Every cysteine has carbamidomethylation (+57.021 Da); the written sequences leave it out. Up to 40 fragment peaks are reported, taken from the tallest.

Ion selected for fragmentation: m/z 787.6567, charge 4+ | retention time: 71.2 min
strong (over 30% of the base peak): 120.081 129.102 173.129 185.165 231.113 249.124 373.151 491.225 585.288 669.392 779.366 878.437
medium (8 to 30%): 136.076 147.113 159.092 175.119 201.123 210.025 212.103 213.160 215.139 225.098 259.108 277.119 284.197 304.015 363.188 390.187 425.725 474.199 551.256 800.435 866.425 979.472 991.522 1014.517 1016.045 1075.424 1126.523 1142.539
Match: LGEHNIDVLEGNEQFINAAKIITHPNFN
How sure: probable
Mods: none; Formula: C140H215N39O44; Monoisotopic mass: 3146.5785 Da; Explained intensity: 35%; Bond coverage: 7 of 27; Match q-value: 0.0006; Source protein: Trypsin (P00761); Cleavage: one end was not made by the enzyme; Order not shown by the fragments: L1-N5, I6-D7, G11-Q14, F15-H24, P25-N28
Annotated peaks:
imm. F: 120.081
b7^2: 390.187
y4-17: 474.199
y4: 491.225
b5: 551.256
b7: 779.366
y14^2: 800.435
b8: 878.437
b9: 991.522
y18^2: 1014.517

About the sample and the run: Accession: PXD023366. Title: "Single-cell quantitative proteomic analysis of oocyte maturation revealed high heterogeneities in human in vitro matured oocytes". Sample organism: Homo sapiens. The sample was digested using trypsin. Mass spectrometer: Q Exactive HF. Fragmentation method: HCD.